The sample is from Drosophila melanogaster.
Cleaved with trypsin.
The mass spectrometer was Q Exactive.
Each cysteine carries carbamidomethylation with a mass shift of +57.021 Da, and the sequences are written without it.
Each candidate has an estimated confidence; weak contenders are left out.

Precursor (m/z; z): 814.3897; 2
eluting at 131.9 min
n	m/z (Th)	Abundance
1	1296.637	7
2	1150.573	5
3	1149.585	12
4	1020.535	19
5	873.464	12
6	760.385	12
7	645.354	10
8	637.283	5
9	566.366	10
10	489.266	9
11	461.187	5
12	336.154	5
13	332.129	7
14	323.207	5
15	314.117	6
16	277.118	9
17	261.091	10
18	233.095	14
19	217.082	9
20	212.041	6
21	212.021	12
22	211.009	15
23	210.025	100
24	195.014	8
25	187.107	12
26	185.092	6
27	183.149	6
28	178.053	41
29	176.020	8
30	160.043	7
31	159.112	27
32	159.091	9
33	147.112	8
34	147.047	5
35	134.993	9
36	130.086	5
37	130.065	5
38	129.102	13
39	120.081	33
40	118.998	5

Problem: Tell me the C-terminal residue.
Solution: K, that is, lysine.

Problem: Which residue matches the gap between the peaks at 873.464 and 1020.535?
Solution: Between the peaks lies a gap of 147.071, matching phenylalanine (F), for which the residue mass is 147.068.

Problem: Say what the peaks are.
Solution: 120.081 = imm F, 129.102 = y1-H2O, 130.086 = y1-NH3, 147.112 = y1, 233.095 = a2, 261.091 = b2, 314.117 = b3-H2O, 332.129 = b3, 461.187 = b4-H2O, 489.266 = y4, 645.354 = y6, 760.385 = y7, 873.464 = y8, 1020.535 = y9, 1149.585 = y10, 1296.637 = y11

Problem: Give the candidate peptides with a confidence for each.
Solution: EMAFEFLDGVNEVK, 99%

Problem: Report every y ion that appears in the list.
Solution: y1, y4, y6, y7, y8, y9, y10 and y11.

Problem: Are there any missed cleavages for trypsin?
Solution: No missed sites.

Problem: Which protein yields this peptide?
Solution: Histone RNA hairpin-binding protein (Slbp, Q9VAN6), residues 86 to 99.

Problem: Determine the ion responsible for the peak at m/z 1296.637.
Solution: Ion: y11. m/z: 1296.637. Corresponds to the last 11 residues (FEFLDGVNEVK), charge 1+.